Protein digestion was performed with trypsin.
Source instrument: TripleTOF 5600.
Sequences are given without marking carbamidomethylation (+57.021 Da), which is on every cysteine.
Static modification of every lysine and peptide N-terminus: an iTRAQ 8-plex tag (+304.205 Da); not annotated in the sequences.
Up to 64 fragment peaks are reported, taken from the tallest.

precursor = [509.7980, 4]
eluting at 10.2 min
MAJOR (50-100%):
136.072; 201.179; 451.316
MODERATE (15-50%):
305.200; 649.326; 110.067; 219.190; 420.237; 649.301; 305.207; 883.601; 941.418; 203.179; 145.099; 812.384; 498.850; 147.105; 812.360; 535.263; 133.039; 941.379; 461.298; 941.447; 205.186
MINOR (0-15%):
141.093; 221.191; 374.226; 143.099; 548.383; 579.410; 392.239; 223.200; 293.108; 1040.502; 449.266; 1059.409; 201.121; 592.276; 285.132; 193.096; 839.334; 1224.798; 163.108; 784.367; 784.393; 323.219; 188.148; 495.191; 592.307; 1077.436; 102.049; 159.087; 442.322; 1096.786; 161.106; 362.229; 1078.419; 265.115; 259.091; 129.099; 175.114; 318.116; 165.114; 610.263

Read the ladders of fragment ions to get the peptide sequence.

Precursor: m/z 509.7980; charge: 4+; neutral mass: 2035.163 Da.

Starting from water plus a proton (19.018), the y series reads from the C-terminus:
y1 451.316: +432.298 = K(+304.21)
y2 883.601: +432.285 = K(+304.21)
y? 1224.798: +341.197 = residues left unassigned
Whole peptide (MH+) minus the last y ion: 811.37 = residues left unassigned

Stepping through the b ions from the N-terminus, beginning from a proton (1.007):
b1 420.237: +419.230 = perhaps D, after taking off the terminal +304.21
b2 535.263: +115.026 = D
b3 592.276: +57.013 = G
b4 649.301: +57.025 = G
b5 812.384: +163.083 = Y
b6 941.418: +129.034 = E
b7 1040.502: +99.084 = V
How far from the last b ion to MH+ minus water? 977.66 = residues left unassigned

b 1040.502 plus y 883.601 differs from the neutral mass plus two protons by 113.07 = L/I

These singly charged ions give only part of the sequence: <419.230>DGGYEVLKK. Each L may be isoleucine.

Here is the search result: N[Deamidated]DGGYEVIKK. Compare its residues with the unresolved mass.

419.230 Da is [iTRAQ8plex]-N[Deamidated], whose residues add up to 419.232.
The peptide's calculated mass is 2035.172 Da.

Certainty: 0.99
Assignments: 392.24: a1, 420.24: b1, 451.32: y1, 498.85: y3++, 535.26: b2, 548.38: y4++, 592.28: b3, 649.30: b4, 812.38: b5, 883.60: y2, 941.42: b6, 1040.50: b7, 1224.80: y5